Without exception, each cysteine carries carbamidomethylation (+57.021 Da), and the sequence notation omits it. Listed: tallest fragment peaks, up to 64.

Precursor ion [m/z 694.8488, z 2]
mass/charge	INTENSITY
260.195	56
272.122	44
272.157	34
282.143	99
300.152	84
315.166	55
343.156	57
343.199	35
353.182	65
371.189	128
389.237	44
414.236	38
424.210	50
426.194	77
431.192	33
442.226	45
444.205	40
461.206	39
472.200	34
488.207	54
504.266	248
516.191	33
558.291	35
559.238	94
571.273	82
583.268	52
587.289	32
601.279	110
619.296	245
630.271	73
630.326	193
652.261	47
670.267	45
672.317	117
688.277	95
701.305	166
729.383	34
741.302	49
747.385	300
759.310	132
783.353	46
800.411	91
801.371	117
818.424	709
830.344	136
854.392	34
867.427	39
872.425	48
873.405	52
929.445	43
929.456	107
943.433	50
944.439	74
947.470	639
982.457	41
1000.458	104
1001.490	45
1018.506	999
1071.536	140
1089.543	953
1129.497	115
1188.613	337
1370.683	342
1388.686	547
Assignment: EAVAAEAKDDELK
Match confidence: confident
PTMs: none
Share of listed intensity explained: 75%
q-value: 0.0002
Neutral mass: 1387.683 Da
Peak identities:
260.195 → y2
389.237 → y3
504.266 → y4
619.296 → y5
747.385 → y6
818.424 → y7
947.470 → y8
1018.506 → y9
1089.543 → y10
1188.613 → y11
630.326 → y12(2+)
300.152 → b3
371.189 → b4
442.226 → b5
571.273 → b6
1000.458 → b10
1129.497 → b11
601.279 → y5-18
729.383 → y6-18
800.411 → y7-18
929.456 → y8-18
1001.490 → y9-17
1071.536 → y10-18
282.143 → b3-18
353.182 → b4-18
867.427 → b9-18
982.457 → b10-18
272.157 → a3
343.199 → a4
414.236 → a5
1388.686 → prec
272.122 → int AAE
315.166 → int AKD
444.205 → int EAKD

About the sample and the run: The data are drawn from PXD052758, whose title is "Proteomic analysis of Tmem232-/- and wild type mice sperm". The sample material stems from Mus musculus. Sample details: material: sperm from caudal epididymis; time: 8 weeks old; multiplexed genotypes: Tmem232 knockout and wild type. Protease: trypsin. MS used: timsTOF Pro. Fragment m/z values are singly charged equivalents where a charge could be assigned, and as recorded otherwise.